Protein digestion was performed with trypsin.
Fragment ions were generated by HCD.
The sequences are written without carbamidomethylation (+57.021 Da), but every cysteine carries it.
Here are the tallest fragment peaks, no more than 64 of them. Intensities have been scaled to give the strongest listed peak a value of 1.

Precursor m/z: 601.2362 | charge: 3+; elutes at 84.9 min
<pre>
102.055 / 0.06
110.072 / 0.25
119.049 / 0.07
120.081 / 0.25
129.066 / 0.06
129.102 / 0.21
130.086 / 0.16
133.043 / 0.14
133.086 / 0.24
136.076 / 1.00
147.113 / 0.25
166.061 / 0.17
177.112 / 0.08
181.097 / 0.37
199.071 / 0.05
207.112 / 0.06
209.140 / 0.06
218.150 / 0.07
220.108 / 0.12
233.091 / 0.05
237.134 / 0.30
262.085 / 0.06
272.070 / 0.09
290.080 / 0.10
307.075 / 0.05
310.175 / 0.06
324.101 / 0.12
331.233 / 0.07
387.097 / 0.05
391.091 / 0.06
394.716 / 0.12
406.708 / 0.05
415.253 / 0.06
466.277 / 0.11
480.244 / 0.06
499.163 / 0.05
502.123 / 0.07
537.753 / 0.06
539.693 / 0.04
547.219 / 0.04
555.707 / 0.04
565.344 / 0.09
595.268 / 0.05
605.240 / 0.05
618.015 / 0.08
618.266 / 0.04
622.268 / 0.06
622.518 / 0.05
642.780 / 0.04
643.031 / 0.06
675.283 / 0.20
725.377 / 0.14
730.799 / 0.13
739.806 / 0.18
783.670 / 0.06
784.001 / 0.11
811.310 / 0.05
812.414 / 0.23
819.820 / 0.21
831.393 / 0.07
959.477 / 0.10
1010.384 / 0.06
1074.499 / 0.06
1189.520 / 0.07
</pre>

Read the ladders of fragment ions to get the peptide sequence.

Taking the precursor at m/z 601.2362 with its charge of 3+, we get a neutral mass of 1800.687 Da.

y series, read from the C-terminus, starting from water plus a proton (19.018):
y1 147.113: +128.095 = K
y2 310.175: +163.062 = Y
y3 466.277: +156.102 = R
y4 565.344: +99.067 = V
y5 725.377: +160.033 = C(+57.02)
y6 812.414: +87.037 = S
y7 959.477: +147.063 = F
y8 1074.499: +115.022 = D
y9 1189.520: +115.021 = D
MH+ - last y ion: 612.17 = a gap that this step does not resolve

Partial sequence: <gap 612.17>DDFSCVRYK.

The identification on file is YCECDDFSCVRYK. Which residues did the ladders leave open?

612.17 Da is YC(+57.02)EC(+57.02), whose residues add up to 612.167.
The peptide's calculated mass is 1800.691 Da.

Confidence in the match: confident
Peak annotations: y1 = 147.113, y2 = 310.175, y3 = 466.277, y4 = 565.344, y5 = 725.377, y6 = 812.414, y6^2 = 406.708, y7 = 959.477, y7^2 = 480.244, y8 = 1074.499, y8^2 = 537.753, y9 = 1189.520, y9^2 = 595.268, y10^2 = 675.283, y11^2 = 739.806, y12^2 = 819.820, b2 = 324.101, y1-H2O = 129.102, y1-NH3 = 130.086, y11-H2O^2 = 730.799, y12-NH3^2 = 811.310, int(CE-CO) = 262.085, int(CE-H2O) = 272.070, int(CE) = 290.080, int(CDD) = 391.091, Imm-E = 102.055, Imm-F = 120.081, Imm-C(cam) = 133.043, Imm-Y = 136.076